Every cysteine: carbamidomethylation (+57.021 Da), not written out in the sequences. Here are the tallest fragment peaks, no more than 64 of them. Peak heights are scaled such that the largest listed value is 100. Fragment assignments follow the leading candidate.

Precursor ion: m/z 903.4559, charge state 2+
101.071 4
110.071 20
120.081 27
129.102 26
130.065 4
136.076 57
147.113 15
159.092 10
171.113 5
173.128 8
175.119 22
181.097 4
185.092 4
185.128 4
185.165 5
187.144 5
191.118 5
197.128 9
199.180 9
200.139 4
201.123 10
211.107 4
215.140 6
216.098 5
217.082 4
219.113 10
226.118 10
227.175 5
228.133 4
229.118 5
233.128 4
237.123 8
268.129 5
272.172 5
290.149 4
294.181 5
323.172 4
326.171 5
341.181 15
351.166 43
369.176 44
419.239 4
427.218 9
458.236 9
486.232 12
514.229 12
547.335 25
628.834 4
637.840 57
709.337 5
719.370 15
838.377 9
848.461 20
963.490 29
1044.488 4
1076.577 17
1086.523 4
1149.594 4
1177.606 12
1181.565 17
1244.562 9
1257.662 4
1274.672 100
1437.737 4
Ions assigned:
mz,ion
175.119,y1
272.172,y2
419.239,y3
547.335,y4
848.461,y7
963.490,y8
1076.577,y9
1274.672,y11
637.840,y11^2
1437.737,y12
719.370,y12^2
211.107,b2
268.129,b3
369.176,b4
628.834,y11-H2O^2
351.166,b4-H2O
514.229,b5-H2O
341.181,a4
187.144,int(TI-CO)
197.128,int(TI-H2O)
201.123,int(ID-CO)
215.140,int(TI)
229.118,int(ID)
427.218,int(PTID)
120.081,F immonium
136.076,Y immonium
Putative peptide: LN[-17.0265]GTYPTIDSVDKFPR (65%)

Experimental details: The sample: organism: microbial mat metagenome (Epsilon- and Gammaproteobacteria); material: filamentous microbial biofilm; setting: shallow-water marine gas vent, about 3 m depth; extract: total protein, Laemmli buffer and urea, in-gel trypsin digest; method: label-free nanoLC-MS/MS, C18, Q Exactive HF, data-dependent acquisition. Protein digestion was performed with trypsin.